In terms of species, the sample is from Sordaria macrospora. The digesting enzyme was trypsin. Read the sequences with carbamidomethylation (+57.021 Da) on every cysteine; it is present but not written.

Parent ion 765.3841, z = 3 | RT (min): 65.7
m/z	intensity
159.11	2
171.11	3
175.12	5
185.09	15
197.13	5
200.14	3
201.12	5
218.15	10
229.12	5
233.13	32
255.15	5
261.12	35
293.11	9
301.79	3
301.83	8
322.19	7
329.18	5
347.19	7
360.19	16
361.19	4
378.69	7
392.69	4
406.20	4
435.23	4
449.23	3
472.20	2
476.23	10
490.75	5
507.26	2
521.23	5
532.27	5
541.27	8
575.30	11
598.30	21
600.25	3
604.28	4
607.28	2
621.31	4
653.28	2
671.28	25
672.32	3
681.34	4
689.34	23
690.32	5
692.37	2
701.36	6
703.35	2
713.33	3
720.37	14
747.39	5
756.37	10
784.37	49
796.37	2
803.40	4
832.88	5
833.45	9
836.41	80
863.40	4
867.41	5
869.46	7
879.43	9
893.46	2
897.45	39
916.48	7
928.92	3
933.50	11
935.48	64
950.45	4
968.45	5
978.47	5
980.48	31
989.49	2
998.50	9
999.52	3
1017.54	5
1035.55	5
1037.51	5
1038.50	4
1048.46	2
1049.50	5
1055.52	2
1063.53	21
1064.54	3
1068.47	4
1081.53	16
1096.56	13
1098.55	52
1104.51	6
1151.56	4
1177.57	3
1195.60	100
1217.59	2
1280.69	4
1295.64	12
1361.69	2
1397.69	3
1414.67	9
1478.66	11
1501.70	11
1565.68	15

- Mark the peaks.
  218.15 [y2 +AK]; 347.19 [y3 +E]; 476.23 [y4 +E]; 575.30 [y5 +V]; 689.34 [y6 +N]; 836.41 [y7 +F]; 935.48 [y8 +V]; 1098.55 [y9 +Y]; 1195.60 [y10 +P]; 598.30 [y10 2+]; 1397.69 [y12 +TT]; 1055.52 [y18 2+]; 322.19 [b3 +LAH]; 671.28 [b6 +SM(ox)D]; 784.37 [b7 +L]; 392.69 [b7 2+]; 897.45 [b8 +L]; 449.23 [b8 2+]; 998.50 [b9 +T]; 803.40 [b14 2+]; 200.14 [y2-H2O]; 201.12 [y2-NH3]; 329.18 [y3-H2O]; 672.32 [y6-NH3]; 978.47 [y17-NH3 2+]; 607.28 [b6-CH4SO]; 653.28 [b6-H2O]; 720.37 [b7-CH4SO]; 833.45 [b8-CH4SO]; 879.43 [b8-H2O]; 980.48 [b9-H2O]; 490.75 [b9-H2O 2+]; 1035.55 [b10-CH4SO]; 1081.53 [b10-H2O]; 541.27 [b10-H2O 2+]; 756.37 [a7]; 869.46 [a8]; 229.12 [internal-DL]; 233.13 [internal-PY-CO]; 261.12 [internal-PY]; 360.19 [internal-PYV]; 361.19 [internal-VFN]; 472.20 [internal-NVEE]; 507.26 [internal-PYVF]

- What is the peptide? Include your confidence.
  LAHSM(ox)DLLTTPYVFNVEEAK (near certain, 99%)

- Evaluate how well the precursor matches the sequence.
  The m/z should be 765.3840 in theory, so the error is +0.2 ppm.